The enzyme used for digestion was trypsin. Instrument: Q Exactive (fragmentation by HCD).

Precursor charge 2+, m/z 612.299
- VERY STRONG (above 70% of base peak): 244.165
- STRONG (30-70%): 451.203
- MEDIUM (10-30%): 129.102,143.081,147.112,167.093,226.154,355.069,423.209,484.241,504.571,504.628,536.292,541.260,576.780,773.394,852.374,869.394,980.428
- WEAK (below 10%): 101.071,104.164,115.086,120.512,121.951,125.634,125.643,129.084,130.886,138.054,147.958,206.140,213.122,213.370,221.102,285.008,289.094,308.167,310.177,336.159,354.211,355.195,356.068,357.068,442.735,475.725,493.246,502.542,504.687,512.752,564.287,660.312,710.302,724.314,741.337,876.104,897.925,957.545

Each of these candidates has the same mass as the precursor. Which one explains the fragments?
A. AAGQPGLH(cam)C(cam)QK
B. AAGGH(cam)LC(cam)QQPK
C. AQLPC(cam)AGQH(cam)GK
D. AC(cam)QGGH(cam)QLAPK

(B)
Counting the matched b and y ions gives 5 for A, 14 for B, 3 for C and 4 for D.

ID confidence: 90%
Fragment annotation: immonium Q at 101.07, a2 at 115.09, y1-H2O at 129.10, b2 at 143.08, y1 at 147.11, y2-H2O at 226.15, y2 at 244.17, internal-C(cam)Q at 289.09, y3-H2O at 354.21, y3-NH3 at 355.20, a5 at 423.21, b5 at 451.20, y7-NH3 2+ at 475.73, y7 2+ at 484.24, y8 2+ at 512.75, a6 at 536.29, y9 2+ at 541.26, b6 at 564.29, y10 2+ at 576.78, y5 at 660.31, b7 at 724.31, y6 at 773.39, b8 at 852.37, b9 at 980.43